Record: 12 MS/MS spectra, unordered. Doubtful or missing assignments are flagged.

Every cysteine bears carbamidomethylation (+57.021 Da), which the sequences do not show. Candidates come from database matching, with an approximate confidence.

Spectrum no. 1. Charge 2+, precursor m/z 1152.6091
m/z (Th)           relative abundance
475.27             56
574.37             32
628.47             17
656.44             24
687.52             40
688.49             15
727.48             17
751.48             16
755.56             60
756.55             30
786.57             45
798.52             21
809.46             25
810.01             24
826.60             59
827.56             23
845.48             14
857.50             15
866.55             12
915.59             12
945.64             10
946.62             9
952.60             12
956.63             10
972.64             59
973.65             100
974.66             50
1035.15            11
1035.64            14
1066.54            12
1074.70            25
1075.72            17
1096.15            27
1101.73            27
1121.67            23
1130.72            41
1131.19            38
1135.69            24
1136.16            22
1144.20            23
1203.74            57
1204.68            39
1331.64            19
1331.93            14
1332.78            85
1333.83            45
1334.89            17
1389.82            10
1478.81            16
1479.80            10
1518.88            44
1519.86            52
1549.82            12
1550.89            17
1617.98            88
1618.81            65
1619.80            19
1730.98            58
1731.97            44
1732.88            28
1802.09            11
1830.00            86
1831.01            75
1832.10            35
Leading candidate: RTTPSIVAFTEEGEVLVGEAAK - confident, 99%
Peak annotations: y5 475.27, y6 574.37, a6 628.47, b6 656.44, y7 687.52, y7 13C 688.49, a7 727.48, b7 755.56, b7 13C 756.55, y8 786.57, a8 798.52, b8-NH3 or b15++ 809.46, b8 826.60, b8 13C 827.56, y9 915.59, a9 945.64, b9-NH3 956.63, y10 972.64, b9 973.65, b9 13C 974.66, b10 1074.70, b10 13C 1075.72, y11 1101.73, b11 1203.74, b11 13C 1204.68, y13 1331.64, b12 1332.78, b12 13C 1333.83, b13 1389.82, y14 1478.81, y14 13C 1479.80, b14 1518.88, b14 13C 1519.86, y15 1549.82, b15 1617.98, b15 13C 1618.81, b16 1730.98, b16 13C 1731.97, a17 1802.09, b17 1830.00, b17 13C 1831.01

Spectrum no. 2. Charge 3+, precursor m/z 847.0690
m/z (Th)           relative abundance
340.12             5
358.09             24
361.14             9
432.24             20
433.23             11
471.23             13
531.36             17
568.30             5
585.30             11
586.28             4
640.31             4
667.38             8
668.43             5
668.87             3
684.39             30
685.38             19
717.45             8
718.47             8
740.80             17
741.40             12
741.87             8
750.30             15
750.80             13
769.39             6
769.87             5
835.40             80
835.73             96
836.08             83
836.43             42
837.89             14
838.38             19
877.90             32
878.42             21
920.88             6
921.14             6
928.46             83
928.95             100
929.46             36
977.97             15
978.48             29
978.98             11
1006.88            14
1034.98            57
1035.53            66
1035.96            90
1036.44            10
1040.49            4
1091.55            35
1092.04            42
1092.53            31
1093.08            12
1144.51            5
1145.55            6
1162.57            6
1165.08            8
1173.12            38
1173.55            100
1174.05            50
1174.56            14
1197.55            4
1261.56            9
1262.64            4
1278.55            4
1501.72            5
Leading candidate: GHYLNVTAPSPEEMYERAEFAK - fairly confident, 90%
Peak annotations: b3-H2O 340.12, b3 358.09, y6++ 361.14, b4 471.23, b5-NH3 568.30, b5 585.30, b5 13C 586.28, b6-NH3 667.38, b6 684.39, y12-H2O++ 741.40, y12++ 750.30, b8-H2O 838.38, y15++ 877.90, y16++ 928.46, y17++ 977.97, y18++ 1034.98, b10 1040.49, y19++ 1091.55, y9 1144.51, y20++ 1173.55

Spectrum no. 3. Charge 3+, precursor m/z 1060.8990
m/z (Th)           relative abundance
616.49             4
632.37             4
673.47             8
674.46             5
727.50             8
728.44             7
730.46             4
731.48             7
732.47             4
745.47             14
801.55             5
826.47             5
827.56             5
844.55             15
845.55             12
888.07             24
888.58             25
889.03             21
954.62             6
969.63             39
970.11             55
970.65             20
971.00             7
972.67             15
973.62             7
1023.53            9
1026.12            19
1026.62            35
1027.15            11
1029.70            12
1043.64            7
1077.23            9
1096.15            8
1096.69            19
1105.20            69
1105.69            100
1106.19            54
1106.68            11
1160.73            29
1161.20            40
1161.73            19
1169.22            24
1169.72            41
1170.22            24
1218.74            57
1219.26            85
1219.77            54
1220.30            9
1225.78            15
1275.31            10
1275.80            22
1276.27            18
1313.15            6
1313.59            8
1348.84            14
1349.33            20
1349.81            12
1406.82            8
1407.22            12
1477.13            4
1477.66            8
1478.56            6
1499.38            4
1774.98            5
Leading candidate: ALGGADFLVQGTLYPDVIESVSFKGPSATIK - fairly confident, 90%
Peak annotations: y6 616.49, b7 632.37, y7 673.47, b8-H2O 727.50, b8 745.47, y8 801.55, b9-H2O 826.47, b9 844.55, y17++ 888.07, b10-H2O 954.62, y18++ 969.63, b10 972.67, b10 13C 973.62, y19++ 1026.12, b11 1029.70, y21-H2O++ 1096.15, y21++ 1105.20, y22++ 1169.22, y23++ 1218.74, b13-H2O 1225.78, y24++ 1275.31, y25++ 1348.84, b14 1406.82, y17 1774.98

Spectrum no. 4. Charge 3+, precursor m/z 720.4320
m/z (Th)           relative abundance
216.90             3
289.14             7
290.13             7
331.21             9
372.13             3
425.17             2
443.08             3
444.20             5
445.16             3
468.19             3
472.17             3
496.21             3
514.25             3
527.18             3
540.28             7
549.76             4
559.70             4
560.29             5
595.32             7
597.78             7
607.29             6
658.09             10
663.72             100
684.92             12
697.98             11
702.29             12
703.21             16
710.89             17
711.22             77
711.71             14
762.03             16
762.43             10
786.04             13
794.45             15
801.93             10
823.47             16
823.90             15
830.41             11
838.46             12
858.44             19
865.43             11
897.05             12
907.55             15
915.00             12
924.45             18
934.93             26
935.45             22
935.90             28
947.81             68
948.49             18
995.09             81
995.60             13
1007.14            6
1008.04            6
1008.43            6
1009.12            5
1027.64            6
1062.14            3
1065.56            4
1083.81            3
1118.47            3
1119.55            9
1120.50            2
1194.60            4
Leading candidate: AVPVPVIASGGIANLEQVLALK - fairly confident, 90%
Peak annotations: y3 331.21, y4 444.20, y13++ 663.72, y14-H2O++ 697.98, b18++ 858.44, y18++ 897.05, b19++ 915.00, b11 948.49, y20++ 995.09, b21++ 1007.14, y9 1027.64

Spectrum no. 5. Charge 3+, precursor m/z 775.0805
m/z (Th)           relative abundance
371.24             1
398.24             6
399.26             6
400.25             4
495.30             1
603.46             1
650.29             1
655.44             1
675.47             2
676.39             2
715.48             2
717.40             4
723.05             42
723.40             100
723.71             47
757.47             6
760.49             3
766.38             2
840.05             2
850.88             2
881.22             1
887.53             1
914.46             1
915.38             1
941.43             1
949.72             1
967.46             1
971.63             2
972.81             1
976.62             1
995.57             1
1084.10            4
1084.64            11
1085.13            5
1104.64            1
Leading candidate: GVPQIEVTFDIDANGILHVSAK - tentative, 60% or something else - tentative, 40%
Peak annotations: y20+++ 723.05, b7 723.40, y20++ 1084.10

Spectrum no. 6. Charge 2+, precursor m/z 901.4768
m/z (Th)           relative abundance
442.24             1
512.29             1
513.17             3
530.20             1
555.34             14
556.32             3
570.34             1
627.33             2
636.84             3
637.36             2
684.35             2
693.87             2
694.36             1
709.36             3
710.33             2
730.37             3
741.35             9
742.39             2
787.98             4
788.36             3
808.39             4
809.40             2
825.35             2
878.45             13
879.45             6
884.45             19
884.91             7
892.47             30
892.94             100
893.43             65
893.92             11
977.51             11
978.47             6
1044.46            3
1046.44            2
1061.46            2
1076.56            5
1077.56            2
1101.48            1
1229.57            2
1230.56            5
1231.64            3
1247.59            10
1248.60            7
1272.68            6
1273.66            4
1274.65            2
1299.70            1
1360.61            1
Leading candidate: QVGMNPVVVHGGGPQIGR - confident, 98%
Peak annotations: b5-NH3 513.17, b5 530.20, y5 570.34, y13++ 636.84, y7 684.35, y14++ 693.87, b7-NH3 709.36, b7-NH3 13C 710.33, y8 741.35, y8 13C 742.39, y16++ 787.98, b8-NH3 808.39, b8-NH3 13C 809.40, y9 878.45, y9 13C 879.45, precursor-H2O++ 892.94, precursor-NH3++ 893.43, y10 977.51, y10 13C 978.47, b10-NH3 1044.46, b10 1061.46, y11 1076.56, y11 13C 1077.56, b11-NH3 1101.48, y13 1272.68, y13 13C 1273.66

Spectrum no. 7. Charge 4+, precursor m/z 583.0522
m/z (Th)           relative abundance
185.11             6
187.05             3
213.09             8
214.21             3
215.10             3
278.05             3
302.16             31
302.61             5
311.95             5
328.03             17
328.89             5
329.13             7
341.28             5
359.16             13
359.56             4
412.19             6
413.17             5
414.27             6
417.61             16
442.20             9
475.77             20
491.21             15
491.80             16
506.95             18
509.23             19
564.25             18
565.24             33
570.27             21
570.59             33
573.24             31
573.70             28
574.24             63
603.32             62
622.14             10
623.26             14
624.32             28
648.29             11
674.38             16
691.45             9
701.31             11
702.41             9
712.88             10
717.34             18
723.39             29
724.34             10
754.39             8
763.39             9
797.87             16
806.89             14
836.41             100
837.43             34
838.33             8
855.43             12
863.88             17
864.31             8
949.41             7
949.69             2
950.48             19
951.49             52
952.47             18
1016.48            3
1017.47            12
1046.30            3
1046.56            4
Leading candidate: SHINFQRVPMVDTSNPFIAR - fairly confident, 90%
Peak annotations: y5++ 302.16, y3-H2O 341.28, y3 359.16, b7++ 442.20, b12+++ 475.77, b8++ 491.80, y5 603.32, y12++ 674.38, b12++ 712.88, y6 717.34, b13-H2O++ 754.39, b13++ 763.39, b14-H2O++ 797.87, b14++ 806.89, b15++ 863.88

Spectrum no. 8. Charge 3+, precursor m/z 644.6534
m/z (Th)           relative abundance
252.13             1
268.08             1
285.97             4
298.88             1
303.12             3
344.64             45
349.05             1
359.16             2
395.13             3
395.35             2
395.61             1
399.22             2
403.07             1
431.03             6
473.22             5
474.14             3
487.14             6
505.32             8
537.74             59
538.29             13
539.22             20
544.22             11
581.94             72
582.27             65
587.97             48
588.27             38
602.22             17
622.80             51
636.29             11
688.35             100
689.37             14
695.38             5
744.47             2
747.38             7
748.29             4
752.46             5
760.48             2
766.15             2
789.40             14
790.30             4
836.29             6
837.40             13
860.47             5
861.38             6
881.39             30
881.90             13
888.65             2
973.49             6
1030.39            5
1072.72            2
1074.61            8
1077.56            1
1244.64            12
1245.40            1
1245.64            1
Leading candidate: AVPEFVGGSADLTPSNNTR - fairly confident, 90%
Peak annotations: y6++ 344.64, y7++ 395.13, y4-NH3 487.14, b5 544.22, y11++ 587.97, b13++ 622.80, y13-H2O++ 636.29, y6 688.35, y6 13C 689.37, y7 789.40, y7 13C 790.30, y17++ 881.39, b11 1030.39, b13 1244.64

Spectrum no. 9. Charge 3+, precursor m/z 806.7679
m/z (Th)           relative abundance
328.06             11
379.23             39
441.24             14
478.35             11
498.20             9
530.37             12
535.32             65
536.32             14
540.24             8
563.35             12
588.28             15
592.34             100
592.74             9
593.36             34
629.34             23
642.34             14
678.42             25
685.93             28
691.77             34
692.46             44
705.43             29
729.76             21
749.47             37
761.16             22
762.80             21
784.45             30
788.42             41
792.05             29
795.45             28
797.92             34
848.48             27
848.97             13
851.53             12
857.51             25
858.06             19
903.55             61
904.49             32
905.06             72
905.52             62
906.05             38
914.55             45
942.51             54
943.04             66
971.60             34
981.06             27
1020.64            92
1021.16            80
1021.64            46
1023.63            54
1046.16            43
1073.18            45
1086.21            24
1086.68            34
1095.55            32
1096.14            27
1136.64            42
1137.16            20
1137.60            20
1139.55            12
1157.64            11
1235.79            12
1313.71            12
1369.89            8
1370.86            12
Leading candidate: DVLLM(+15.99)DVTPLSLGIETLGGVMTK - confident, 99%
Peak annotations: b3 328.06, y3 379.23, b4 441.24, y4 478.35, y5 535.32, y5 13C 536.32, b5 588.28, y6 592.34, b13++ 685.93, y7 705.43, b7-H2O 784.45, b15-H2O++ 797.92, b16-H2O++ 848.48, b16++ 857.51, b8 903.55, b8 13C 904.49, b17-H2O++ 905.06, b18++ 942.51, b20++ 1020.64, y20++ 1046.16, b21++ 1086.21, b22++ 1136.64, b12 1313.71, b13 1370.86

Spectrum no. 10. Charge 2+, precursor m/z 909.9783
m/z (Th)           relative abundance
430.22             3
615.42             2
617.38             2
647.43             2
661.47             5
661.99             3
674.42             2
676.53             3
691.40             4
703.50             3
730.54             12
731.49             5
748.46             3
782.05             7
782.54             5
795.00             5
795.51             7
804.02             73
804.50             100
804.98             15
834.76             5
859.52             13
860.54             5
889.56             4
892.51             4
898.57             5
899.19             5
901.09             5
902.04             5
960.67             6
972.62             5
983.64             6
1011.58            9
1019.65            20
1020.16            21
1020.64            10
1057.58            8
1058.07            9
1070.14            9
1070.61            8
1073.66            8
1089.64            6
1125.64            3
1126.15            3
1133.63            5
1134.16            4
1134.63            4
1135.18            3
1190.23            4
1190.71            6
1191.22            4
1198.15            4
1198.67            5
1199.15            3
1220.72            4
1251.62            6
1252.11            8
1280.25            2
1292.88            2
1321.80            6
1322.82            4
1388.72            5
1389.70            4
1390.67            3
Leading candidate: LVPGMTFTIEPMINAGK - fairly confident, 90%
Peak annotations: y6-H2O 615.42, y12++ 661.47, y7 730.54, y7 13C 731.49, y15++ 804.02, y8 859.52, y8 13C 860.54, precursor-H2O++ 901.09, b9 960.67, y9 972.62, y10 1073.66, b10 1089.64, y11 1220.72, y12 1321.80, y12 13C 1322.82

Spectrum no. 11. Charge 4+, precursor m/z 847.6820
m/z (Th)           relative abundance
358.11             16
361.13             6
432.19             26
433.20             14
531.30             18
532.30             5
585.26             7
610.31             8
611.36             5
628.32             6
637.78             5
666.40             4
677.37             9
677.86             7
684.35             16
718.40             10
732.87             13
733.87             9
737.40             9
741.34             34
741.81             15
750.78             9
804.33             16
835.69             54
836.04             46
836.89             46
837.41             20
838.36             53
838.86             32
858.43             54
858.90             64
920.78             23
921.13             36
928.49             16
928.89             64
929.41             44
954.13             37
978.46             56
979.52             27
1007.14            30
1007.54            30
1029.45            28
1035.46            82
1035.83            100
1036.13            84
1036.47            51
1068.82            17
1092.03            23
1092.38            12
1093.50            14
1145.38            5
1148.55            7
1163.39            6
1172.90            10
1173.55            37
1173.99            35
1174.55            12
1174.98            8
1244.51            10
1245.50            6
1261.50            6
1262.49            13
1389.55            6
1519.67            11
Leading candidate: SPVSGTVTATNEDVAKDPGLINKDPYGSGWIAK - fairly confident, 90%
Peak annotations: b7-H2O 610.31, b7 628.32, y19+++ 677.37, y7 718.40, b24+++ 804.33, y16++ 858.90, y26+++ 921.13, y27+++ 954.13, y9 978.46, y9 13C 979.52, y30+++ 1035.83, y31+++ 1068.82, y10 1093.50, b23++ 1148.55, y23++ 1244.51

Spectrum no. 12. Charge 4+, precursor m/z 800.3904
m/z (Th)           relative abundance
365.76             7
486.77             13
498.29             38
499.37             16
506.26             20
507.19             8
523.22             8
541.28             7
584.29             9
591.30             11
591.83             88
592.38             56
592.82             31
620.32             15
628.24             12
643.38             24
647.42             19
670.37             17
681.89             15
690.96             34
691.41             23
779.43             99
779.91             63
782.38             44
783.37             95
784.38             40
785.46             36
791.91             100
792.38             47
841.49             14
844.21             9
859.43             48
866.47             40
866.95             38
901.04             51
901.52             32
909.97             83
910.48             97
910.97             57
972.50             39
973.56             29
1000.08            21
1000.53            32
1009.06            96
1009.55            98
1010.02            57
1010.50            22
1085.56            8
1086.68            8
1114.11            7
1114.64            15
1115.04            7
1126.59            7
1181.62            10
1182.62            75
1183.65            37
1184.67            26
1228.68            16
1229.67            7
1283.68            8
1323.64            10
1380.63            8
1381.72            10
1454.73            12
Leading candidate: RLLDGDRGPNTGGMGAYSPTPILDTHMAER - confident, 99%
Peak annotations: y8++ 486.77, b4 498.29, b4 13C 499.37, y4 506.26, y4 13C 507.19, y10++ 591.83, y5 643.38, b6 670.37, y12++ 690.96, y23+++ 791.91, y7-H2O 841.49, y24+++ 844.21, y7 859.43, b17++ 866.47, b18++ 909.97, y8 972.50, y8 13C 973.56, b20-H2O++ 1000.08, b20++ or b29+++ 1009.06, y9 1085.56, b22++ 1114.11, y10 1182.62, y10 13C 1183.65, y11 1283.68, y12 1380.63

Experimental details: Organism: Acidithiobacillus caldus. The digestion used trypsin. Mass spectrometer used: LTQ Orbitrap Elite. Low-resolution MS/MS; allow 0.5 m/z on fragment masses.